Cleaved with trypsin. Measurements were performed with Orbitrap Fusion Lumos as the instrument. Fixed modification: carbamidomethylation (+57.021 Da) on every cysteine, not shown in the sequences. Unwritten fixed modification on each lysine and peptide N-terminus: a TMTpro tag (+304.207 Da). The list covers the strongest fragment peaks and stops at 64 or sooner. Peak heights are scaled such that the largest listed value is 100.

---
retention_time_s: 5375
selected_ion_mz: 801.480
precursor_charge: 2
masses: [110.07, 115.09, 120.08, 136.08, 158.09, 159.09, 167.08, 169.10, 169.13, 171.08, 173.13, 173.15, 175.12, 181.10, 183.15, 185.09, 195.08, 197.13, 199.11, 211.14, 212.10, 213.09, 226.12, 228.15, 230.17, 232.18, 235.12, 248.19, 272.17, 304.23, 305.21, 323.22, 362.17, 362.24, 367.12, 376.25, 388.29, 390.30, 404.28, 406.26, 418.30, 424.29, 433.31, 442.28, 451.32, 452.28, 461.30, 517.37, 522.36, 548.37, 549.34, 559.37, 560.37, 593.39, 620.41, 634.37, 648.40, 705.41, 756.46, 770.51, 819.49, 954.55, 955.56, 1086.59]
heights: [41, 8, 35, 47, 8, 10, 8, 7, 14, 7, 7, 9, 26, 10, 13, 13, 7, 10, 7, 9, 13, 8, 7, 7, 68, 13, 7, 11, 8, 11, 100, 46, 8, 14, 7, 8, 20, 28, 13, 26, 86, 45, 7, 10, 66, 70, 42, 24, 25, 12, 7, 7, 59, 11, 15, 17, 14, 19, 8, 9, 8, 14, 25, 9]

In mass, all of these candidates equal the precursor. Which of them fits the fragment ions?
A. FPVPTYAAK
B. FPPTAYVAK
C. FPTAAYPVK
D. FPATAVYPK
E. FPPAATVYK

Choice A (FPVPTYAAK).

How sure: 0.99
Labelled peaks: Imm-F at 120.08, Imm-Y at 136.08, cleaved tag at 305.21, int PTY at 362.17, a1 at 424.29, y1-H2O at 433.31, y1 at 451.32, b1 at 452.28, y2 at 522.36, b2 at 549.34, y3 at 593.39, a3 at 620.41, b3 at 648.40, y4 at 756.46, y6 at 954.55